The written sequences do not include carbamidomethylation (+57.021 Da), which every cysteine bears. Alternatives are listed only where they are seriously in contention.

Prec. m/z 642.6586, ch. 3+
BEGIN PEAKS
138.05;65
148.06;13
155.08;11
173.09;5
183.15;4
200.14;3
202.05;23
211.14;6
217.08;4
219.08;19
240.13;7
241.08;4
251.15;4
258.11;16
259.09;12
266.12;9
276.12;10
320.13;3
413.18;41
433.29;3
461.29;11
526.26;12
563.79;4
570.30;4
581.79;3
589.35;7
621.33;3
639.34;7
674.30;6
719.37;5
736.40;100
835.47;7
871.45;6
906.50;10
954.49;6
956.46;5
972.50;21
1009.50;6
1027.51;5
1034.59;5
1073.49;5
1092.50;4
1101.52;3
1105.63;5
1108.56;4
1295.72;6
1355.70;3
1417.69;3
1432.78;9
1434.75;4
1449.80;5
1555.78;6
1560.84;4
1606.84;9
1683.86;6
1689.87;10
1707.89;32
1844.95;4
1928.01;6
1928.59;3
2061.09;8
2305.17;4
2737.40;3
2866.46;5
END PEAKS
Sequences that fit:
#1 AM[+15.9949]TDEEKAKAVPLIHQE (confidence 99%)
PTMs: oxidation on M2; Precursor error: -1.3 ppm; Explained intensity: 61%; Bond coverage: 12 of 16; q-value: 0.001; Organism: Homo sapiens
Interpreted peaks:
  148.06 y1
  155.08 b2-CH4SO
  183.15 internal-PL-CO
  200.14 internal-KA
  211.14 internal-PL
  217.08 internal-TD
  219.08 b2
  251.15 internal-IH
  258.11 y2-H2O
  259.09 y2-NH3
  266.12 internal-HQ
  276.12 y2
  320.13 b3
  413.18 y3
  461.29 internal-PLIH
  526.26 y4
  589.35 internal-PLIHQ
  621.33 precursor-CH4SO(3+)
  639.34 y5
  719.37 y6-NH3
  736.40 y6
  835.47 y7
  906.50 y8
  956.46 b9-CH4SO
  1027.51 b10-CH4SO
  1034.59 y9
  1073.49 b10-H2O
  1105.63 y10
  1449.80 b14-CH4SO
  1606.84 y14
  1689.87 y15-H2O
  1707.89 y15

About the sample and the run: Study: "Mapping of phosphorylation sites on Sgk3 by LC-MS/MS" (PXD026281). Biological source: Homo sapiens. Sample details: strain: HEK 293T cells (expression host); material: purified recombinant Sgk3 protein; extract: GluC digest. The peptides come from proteins digested with Glu-C. The instrument was Q Exactive. Fragment m/z values are singly charged equivalents where a charge could be assigned, and as recorded otherwise.